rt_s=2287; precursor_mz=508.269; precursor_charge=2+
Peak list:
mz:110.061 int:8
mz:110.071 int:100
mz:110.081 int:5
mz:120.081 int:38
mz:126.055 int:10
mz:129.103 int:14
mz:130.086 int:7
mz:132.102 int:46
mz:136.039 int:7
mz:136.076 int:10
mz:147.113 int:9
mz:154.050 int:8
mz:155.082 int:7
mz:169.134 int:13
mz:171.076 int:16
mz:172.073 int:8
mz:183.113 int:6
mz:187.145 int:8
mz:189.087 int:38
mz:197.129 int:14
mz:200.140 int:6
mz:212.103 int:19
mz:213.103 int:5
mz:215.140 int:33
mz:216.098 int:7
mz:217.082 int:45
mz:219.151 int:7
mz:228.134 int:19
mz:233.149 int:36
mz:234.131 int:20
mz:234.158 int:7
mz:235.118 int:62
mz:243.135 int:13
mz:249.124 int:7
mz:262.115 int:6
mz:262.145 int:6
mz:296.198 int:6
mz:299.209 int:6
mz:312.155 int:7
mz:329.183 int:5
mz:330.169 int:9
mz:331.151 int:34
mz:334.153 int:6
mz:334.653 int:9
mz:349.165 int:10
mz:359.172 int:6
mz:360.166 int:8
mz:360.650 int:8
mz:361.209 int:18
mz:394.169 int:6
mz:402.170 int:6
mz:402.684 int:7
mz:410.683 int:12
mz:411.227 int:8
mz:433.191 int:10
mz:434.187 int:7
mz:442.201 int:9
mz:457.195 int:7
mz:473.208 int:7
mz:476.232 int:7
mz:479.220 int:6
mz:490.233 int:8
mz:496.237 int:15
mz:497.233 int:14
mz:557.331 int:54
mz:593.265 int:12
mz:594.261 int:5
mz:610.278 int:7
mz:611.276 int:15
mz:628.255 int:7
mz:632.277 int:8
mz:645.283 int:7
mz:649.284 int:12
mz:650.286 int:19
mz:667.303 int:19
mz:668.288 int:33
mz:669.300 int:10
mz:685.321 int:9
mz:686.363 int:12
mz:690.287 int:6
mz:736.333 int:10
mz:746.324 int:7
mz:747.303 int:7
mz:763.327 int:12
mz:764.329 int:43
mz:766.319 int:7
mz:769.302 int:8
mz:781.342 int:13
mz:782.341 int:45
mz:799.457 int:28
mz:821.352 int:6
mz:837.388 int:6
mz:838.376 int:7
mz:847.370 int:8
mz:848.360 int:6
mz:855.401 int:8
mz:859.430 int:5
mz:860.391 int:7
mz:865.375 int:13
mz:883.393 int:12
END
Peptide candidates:
- SELEPVVDK (prob. 0.99)
Cleavages seen: 5 of 8
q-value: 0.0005
Taxon: Danio rerio
Measured neutral mass: 1014.523 Da
Specificity: one end was not made by the enzyme
Interpreted peaks:
m/z 147.113: y1 +K
m/z 361.209: y3 +VD
m/z 557.331: y5 +PV
m/z 799.457: y7 +LE
m/z 217.082: b2 +SE
m/z 330.169: b3 +L
m/z 129.103: y1-H2O
m/z 130.086: y1-NH3
m/z 312.155: b3-H2O
m/z 189.087: a2

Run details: The biological source of the sample is Danio rerio. Sample conditions: material: gut; genotype: wild type. Digestion was done with trypsin. Run on Orbitrap Exploris 480, fragmented with HCD.